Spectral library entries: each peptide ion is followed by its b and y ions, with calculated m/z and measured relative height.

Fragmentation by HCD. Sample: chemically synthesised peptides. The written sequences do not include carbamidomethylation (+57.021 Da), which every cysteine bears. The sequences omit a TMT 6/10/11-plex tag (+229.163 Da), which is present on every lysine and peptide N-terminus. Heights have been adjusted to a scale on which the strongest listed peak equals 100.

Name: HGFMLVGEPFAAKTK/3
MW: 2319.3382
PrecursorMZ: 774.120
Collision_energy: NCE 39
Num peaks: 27
286.163 13 b3++
351.683 20 b4++
367.229 53 b1
376.276 100 y1
408.225 17 b5++
417.794 7 y3++
424.251 30 b2
453.313 10 y4++
477.323 49 y2
488.831 14 y5++
562.366 7 y6++
571.319 62 b3
599.318 4 b9++
610.892 73 y7++
672.852 23 b10++
702.359 71 b4
703.924 17 y9++
753.458 12 y10++
815.444 46 b5
834.581 12 y3
905.618 14 y4
914.512 21 b6
971.533 15 b7
976.656 12 y5
1100.576 14 b8
1220.777 19 y7
1406.841 9 y9

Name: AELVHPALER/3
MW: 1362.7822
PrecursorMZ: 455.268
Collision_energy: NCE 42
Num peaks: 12
175.119 31 y1
293.171 6 y5++
301.207 13 b1
304.162 5 y2
390.234 3 b5++
417.246 13 y3
430.250 100 b2
488.283 29 y4
543.334 85 b3
585.336 54 y5
642.402 25 b4
722.394 3 y6

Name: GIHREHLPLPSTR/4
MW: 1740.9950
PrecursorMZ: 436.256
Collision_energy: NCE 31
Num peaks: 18
175.119 7 y1
230.629 12 y4++
276.167 1 y2
320.517 7 b6+++
347.222 1 b4++
358.212 5 b7+++
363.199 12 y3
390.563 4 b8+++
411.743 8 b5++
460.251 100 y4
480.272 95 b6++
536.814 87 b7++
573.336 7 y5
585.341 6 b8++
641.883 7 b9++
670.388 17 y6
822.478 1 b5
959.537 3 b6

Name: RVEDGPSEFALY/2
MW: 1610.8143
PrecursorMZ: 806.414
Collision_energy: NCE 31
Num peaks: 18
182.081 6 y1
295.165 9 y2
386.271 2 b1
442.245 2 b6++
485.761 4 b7++
550.283 45 b8++
614.382 3 b3
623.817 69 b9++
659.335 100 b10++
715.878 26 b11++
729.409 30 b4
786.431 2 b5
883.420 2 y8
970.516 2 b7
1099.558 13 b8
1246.627 5 b9
1317.664 13 b10
1430.748 1 b11

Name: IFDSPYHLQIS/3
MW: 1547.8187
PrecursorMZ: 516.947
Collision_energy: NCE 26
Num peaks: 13
106.050 14 y1
110.071 1 imm(H)
219.134 5 y2
347.193 3 y3
545.282 23 b7++
601.824 30 b8++
665.853 100 b9++
692.382 2 b4
722.395 14 b10++
857.452 2 y7
952.498 3 b6
1089.557 5 b7
1202.641 2 b8

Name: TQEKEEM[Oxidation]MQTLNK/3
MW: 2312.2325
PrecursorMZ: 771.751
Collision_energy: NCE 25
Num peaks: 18
331.218 15 b1
376.276 34 y1
473.292 20 b4++
490.319 57 y2
537.813 30 b5++
588.319 38 b3
602.335 62 b6++
603.403 51 y3
675.852 46 b7++
704.450 71 y4
741.373 90 b8++
805.402 100 b9++
832.509 34 y5
855.926 56 b10++
912.468 44 b11++
963.549 26 y6
969.489 39 b12++
992.018 25 y12++

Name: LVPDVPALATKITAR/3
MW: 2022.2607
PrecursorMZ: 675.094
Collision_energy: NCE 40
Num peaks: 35
175.119 26 y1
246.156 4 y2
343.254 100 b1
347.204 6 y3
409.276 2 y5++
442.323 86 b2
459.800 4 y6++
460.288 6 y4
495.319 5 y7++
551.861 6 y8++
587.379 3 y9++
635.906 69 y10++
654.402 93 b4
685.440 43 y11++
742.954 4 y12++
753.471 43 b5
782.497 6 b11++
791.480 46 y13++
817.546 5 y5
839.039 2 b12++
841.014 6 y14++
850.524 1 b6
889.563 2 b13++
918.593 12 y6
921.561 10 b7
925.082 2 b14++
989.630 23 y7
1034.645 2 b8
1102.715 12 y8
1105.682 1 b9
1173.752 13 y9
1270.804 55 y10
1369.873 6 y11
1484.900 4 y12
1581.953 11 y13

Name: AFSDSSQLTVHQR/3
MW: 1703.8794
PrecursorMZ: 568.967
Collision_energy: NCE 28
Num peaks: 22
175.119 18 y1
220.622 18 y3++
270.156 6 y4++
303.178 24 y2
320.680 18 y5++
377.222 12 y6++
440.236 47 y3
441.251 12 y7++
448.276 6 b2
484.767 12 y8++
528.283 12 y9++
535.308 12 b3
539.305 47 y4
640.353 100 y5
650.335 53 b4
701.862 12 b11++
737.367 35 b5
753.437 65 y6
824.399 29 b6
881.495 12 y7
952.457 47 b7
1065.541 12 b8

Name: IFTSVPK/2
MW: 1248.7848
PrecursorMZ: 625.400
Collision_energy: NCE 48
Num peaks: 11
343.254 58 b1
376.276 26 y1
473.328 100 y2
490.323 25 b2
572.397 3 y3
591.370 21 b3
659.429 2 y4
678.402 19 b4
760.477 3 y5
777.471 2 b5
907.545 1 y6

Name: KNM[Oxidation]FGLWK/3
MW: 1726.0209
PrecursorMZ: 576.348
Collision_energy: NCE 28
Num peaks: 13
294.218 16 b1++
351.239 19 b2++
376.276 45 y1
424.757 42 b3++
498.291 53 b4++
526.802 44 b5++
562.355 97 y2
583.344 100 b6++
587.428 10 b1
675.439 14 y3
676.383 24 b7++
732.461 48 y4
879.529 11 y5

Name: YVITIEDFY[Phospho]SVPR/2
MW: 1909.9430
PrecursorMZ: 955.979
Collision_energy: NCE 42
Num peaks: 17
175.119 29 y1
272.172 64 y2
371.240 9 y3
393.234 100 b1
458.272 12 y4
492.302 61 b2
605.386 31 b3
701.302 3 y5
706.434 29 b4
819.518 7 b5
848.370 38 y6
948.560 7 b6
963.397 7 y7
1063.587 16 b7
1210.656 3 b8
1306.572 6 y10
1419.656 3 y11